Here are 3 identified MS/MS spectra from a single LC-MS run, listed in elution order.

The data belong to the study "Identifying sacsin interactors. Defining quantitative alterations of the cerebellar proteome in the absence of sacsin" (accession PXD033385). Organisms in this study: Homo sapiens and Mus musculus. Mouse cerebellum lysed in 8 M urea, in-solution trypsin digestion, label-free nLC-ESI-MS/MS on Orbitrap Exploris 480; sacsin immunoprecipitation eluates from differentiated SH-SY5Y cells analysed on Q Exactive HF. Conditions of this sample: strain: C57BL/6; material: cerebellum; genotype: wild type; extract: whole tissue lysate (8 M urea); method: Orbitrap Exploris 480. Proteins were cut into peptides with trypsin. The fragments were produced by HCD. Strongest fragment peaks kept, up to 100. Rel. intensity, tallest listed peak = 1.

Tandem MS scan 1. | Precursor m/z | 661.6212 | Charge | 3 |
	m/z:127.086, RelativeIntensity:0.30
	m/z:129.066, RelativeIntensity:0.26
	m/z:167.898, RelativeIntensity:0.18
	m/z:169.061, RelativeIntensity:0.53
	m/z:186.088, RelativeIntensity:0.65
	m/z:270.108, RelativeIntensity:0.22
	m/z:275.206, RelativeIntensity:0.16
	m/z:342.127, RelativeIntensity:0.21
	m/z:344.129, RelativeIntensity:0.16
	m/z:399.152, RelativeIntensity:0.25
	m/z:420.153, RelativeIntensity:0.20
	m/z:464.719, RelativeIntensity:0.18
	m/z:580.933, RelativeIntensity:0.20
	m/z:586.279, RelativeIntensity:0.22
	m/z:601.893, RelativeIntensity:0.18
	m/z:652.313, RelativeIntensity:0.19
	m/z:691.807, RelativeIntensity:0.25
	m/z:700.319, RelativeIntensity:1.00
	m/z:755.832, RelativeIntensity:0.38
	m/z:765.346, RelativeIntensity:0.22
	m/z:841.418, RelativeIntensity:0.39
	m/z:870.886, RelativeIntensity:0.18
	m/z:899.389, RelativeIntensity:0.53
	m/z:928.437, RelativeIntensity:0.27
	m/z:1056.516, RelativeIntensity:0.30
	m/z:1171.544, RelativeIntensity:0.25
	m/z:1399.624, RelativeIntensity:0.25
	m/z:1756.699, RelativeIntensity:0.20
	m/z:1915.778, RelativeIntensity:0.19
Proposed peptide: GQGPDEPMDGASGENEHKK
Conf.: 0.90
Also possible: none
Fragment assignments: 700.319 = y13++, 186.088 = b2, 899.389 = y17++, 169.061 = b2-NH3, 841.418 = y7, 755.832 = y14-H2O++, 1056.516 = y10, 928.437 = y8, 129.066 = internal GA, 691.807 = y13-NH3++, 399.152 = internal GPDE, 1399.624 = y13, 1171.544 = y11, 270.108 = internal GPD, 586.279 = y11++, 464.719 = y8++, 870.886 = y16++, 344.129 = internal PMD, 275.206 = y2

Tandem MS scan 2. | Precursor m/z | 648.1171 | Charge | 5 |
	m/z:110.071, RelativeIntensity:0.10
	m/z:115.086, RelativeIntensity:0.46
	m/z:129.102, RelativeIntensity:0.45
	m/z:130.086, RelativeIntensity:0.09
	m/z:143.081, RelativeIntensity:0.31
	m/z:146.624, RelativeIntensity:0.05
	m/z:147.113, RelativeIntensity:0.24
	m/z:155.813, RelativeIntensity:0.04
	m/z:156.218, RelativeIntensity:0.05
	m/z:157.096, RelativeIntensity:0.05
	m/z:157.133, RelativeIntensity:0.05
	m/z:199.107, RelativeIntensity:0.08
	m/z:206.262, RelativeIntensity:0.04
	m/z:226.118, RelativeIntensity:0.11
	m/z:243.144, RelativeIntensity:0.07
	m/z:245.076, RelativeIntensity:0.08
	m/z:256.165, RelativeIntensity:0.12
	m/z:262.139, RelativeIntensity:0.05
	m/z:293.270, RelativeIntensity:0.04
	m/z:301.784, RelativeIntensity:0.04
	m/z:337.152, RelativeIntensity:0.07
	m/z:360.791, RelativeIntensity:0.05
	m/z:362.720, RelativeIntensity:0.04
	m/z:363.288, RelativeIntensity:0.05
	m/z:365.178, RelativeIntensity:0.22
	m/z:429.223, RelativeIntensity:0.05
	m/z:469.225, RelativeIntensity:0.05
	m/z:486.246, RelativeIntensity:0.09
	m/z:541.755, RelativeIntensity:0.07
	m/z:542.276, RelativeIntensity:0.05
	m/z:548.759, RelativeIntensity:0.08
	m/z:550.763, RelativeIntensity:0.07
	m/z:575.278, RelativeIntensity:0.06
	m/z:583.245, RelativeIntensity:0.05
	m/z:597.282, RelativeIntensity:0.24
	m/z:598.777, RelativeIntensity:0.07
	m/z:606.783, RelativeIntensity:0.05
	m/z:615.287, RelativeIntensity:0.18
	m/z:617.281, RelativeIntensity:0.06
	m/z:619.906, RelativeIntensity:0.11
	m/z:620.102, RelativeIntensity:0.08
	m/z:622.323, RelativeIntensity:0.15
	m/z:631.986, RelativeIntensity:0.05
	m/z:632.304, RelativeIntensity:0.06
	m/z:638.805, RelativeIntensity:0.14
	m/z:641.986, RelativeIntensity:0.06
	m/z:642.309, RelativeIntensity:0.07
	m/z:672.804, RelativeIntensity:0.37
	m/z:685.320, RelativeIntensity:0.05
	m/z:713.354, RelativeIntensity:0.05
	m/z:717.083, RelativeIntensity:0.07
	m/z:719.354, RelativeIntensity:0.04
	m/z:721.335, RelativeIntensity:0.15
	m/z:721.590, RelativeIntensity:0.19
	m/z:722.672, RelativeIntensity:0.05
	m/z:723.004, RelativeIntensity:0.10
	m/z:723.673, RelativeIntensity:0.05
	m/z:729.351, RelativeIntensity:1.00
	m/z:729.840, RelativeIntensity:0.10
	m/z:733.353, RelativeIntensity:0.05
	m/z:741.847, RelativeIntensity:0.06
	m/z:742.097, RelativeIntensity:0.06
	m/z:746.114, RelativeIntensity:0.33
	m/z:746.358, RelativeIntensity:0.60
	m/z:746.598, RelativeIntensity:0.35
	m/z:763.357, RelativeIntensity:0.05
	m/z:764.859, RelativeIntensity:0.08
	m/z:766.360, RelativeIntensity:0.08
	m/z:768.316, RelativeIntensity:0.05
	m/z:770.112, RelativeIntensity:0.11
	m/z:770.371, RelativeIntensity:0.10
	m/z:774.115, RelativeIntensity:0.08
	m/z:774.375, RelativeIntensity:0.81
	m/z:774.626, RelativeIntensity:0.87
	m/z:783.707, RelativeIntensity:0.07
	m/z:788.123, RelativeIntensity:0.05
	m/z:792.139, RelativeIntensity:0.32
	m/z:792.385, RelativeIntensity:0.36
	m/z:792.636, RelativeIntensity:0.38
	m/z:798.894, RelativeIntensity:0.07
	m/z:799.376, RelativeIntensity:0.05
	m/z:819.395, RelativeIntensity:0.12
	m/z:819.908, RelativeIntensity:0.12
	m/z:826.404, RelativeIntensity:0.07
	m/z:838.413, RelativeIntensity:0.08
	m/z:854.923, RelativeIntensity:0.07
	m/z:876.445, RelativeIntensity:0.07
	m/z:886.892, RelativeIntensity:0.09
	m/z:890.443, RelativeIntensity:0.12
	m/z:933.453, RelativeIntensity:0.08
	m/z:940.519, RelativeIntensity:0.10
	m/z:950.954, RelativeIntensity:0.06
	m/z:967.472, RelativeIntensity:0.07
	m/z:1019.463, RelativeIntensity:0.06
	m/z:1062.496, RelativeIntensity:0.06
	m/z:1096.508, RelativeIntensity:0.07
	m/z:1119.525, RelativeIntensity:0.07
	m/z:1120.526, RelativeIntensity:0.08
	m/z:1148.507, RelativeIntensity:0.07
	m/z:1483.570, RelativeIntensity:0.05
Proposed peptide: AALVQRDSVMHQKDEALDEENKPGGQQDK
Conf.: 0.99
Also possible: none
Fragment assignments: 729.351 = y7, 115.086 = a2, 129.102 = y1-H2O, 672.804 = y12++, 143.081 = b2, 147.113 = y1, 365.178 = y7++, 615.287 = y11++, 890.443 = b16++, 256.165 = b3, 110.071 = immonium H, 940.519 = b9, 723.004 = y19+++ 13C, 886.892 = y16++, 486.246 = y9++, 130.086 = y1-NH3, 764.859 = y14++, 766.360 = y20+++, 541.755 = y10-H2O++, 550.763 = y10++, 854.923 = b15++, 950.954 = y17++, 632.304 = y6, 575.278 = y5, 799.376 = y21+++, 429.223 = y8++, 606.783 = y11-NH3++, 583.245 = internal PGGQQD, 722.672 = y19+++, 262.139 = y2

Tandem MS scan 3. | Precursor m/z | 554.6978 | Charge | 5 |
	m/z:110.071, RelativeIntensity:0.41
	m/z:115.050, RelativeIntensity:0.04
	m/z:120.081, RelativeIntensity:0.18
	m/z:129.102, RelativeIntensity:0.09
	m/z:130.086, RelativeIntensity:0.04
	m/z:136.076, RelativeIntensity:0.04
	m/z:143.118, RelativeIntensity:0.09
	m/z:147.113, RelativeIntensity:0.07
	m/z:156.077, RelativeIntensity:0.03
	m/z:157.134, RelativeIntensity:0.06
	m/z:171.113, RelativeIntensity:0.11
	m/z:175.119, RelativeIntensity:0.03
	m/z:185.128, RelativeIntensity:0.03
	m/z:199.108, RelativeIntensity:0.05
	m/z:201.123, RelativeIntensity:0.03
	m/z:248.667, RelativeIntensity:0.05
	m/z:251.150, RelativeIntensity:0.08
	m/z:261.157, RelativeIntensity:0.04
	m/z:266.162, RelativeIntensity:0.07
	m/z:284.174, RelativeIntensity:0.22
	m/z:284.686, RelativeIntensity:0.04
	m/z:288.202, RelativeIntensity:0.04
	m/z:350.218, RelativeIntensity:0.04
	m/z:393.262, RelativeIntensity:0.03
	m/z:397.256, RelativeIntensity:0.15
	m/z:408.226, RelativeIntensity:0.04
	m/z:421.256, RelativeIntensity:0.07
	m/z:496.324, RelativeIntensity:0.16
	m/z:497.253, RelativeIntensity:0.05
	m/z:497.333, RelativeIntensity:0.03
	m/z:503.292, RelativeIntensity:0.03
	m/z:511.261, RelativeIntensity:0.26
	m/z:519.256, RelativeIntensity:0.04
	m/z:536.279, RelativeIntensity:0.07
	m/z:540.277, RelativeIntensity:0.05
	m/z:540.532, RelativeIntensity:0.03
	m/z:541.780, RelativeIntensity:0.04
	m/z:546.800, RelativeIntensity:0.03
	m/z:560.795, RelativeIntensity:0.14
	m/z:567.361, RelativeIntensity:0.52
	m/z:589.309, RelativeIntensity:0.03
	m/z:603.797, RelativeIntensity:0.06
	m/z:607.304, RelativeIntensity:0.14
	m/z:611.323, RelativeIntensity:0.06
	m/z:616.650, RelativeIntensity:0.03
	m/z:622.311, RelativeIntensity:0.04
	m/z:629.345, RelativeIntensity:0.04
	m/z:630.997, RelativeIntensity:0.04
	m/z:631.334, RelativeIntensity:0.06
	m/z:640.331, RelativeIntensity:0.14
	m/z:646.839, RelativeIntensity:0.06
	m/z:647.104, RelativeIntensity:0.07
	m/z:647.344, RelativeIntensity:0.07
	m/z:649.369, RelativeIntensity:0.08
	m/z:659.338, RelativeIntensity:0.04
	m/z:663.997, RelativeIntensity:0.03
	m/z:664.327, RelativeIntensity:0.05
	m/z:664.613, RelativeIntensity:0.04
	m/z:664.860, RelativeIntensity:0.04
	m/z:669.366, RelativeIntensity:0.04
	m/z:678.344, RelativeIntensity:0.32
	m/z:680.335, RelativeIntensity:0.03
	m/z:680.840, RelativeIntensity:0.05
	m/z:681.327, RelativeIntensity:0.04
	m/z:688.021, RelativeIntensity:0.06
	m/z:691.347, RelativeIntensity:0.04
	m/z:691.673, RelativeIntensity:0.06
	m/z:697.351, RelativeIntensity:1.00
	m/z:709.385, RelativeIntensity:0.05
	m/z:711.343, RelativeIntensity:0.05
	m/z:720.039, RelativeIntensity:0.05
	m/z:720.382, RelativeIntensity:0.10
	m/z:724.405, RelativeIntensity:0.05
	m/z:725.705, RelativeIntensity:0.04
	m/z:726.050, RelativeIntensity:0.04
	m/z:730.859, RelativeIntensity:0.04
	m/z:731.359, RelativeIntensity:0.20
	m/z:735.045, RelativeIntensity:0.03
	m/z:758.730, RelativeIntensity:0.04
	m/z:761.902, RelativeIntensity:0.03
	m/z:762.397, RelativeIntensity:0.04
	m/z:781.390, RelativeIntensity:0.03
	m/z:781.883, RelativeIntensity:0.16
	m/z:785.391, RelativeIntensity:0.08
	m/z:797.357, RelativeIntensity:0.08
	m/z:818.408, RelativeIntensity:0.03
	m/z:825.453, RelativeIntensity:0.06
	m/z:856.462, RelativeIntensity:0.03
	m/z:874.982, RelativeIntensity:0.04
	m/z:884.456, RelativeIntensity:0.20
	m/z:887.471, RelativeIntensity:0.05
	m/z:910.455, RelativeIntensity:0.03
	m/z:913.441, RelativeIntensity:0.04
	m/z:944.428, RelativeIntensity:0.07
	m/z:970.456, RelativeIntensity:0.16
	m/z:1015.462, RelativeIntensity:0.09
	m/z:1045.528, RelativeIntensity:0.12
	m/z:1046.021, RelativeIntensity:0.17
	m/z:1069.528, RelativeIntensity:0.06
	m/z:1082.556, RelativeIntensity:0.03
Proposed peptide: GGAADRSGLVHVGDELREVNGIAVLHK
Conf.: 0.99
Also possible: none
Fragment assignments: 697.351 = b21+++, 567.361 = y5, 110.071 = immonium H, 678.344 = b20+++, 511.261 = b11++, 284.174 = y2, 884.456 = b10, 1046.021 = b21++ 13C, 496.324 = y4, 397.256 = y3, 560.795 = b12++, 640.331 = b19+++, 607.304 = b18+++, 1045.528 = b21++, 171.113 = internal GL, 143.118 = internal GL-CO, 129.102 = y1-H2O, 251.150 = internal LH, 785.391 = b9, 266.162 = y2-H2O, 421.256 = internal AVLH, 147.113 = y1, 157.134 = internal IA-CO, 825.453 = y15++, 711.343 = b15++, 248.667 = y4++, 629.345 = y17+++, 350.218 = internal LVH, 115.050 = b2, 130.086 = y1-NH3, 758.730 = b23+++, 874.982 = y16++, 735.045 = b22+++, 910.455 = b18++, 185.128 = internal IA, 589.309 = b13++, 856.462 = a10